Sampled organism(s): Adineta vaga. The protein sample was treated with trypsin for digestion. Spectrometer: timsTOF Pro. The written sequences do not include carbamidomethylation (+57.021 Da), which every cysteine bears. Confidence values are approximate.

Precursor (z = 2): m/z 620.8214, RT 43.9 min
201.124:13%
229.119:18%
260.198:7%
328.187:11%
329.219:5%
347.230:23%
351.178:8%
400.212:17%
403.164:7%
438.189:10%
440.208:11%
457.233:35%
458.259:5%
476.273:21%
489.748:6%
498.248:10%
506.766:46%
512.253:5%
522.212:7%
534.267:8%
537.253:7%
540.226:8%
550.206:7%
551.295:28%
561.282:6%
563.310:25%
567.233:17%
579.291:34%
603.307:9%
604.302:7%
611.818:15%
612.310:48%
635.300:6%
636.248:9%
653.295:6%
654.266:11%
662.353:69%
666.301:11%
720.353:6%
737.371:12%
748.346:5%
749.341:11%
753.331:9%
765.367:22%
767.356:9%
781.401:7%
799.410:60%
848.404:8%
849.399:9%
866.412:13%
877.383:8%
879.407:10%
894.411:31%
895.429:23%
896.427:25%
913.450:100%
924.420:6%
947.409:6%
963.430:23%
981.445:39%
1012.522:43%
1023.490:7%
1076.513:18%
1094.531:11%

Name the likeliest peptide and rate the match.
1. DLVNHWESLK 99%

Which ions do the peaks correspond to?
- a_2, 201.124
- b_2, 229.119
- y_2, 260.198
- b_3, 328.187
- y_3-H2O, 329.219
- y_3, 347.230
- int. VNH, 351.178
- y_6 2+, 400.212
- int. WES, 403.164
- int. NHW, 438.189
- y_7 2+, 457.233
- y_4-H2O, 458.259
- y_4, 476.273
- y_8-NH3 2+, 498.248
- y_8 2+, 506.766
- int. HWES, 540.226
- a_5, 551.295
- b_5-H2O, 561.282
- y_9 2+, 563.310
- int. NHWE, 567.233
- b_5, 579.291
- precursor-H2O 2+, 611.818
- precursor-NH3 2+, 612.310
- y_5, 662.353
- a_6, 737.371
- b_6-NH3, 748.346
- b_6, 765.367
- y_6-H2O, 781.401
- y_6, 799.410
- a_7, 866.412
- b_7-NH3, 877.383
- b_7, 894.411
- y_7-NH3, 896.427
- y_7, 913.450
- b_8-H2O, 963.430
- b_8, 981.445
- y_8, 1012.522
- b_9-H2O, 1076.513
- b_9, 1094.531

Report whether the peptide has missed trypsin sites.
No.

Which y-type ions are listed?
y2, y3, y4, y5, y6, y7, y8 and y9.

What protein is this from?
Spectrin alpha chain (EDS130_LOCUS7387, A0A813WB21, Adineta ricciae), residues 1701 to 1710; the same sequence is also encoded elsewhere (other genes: 2).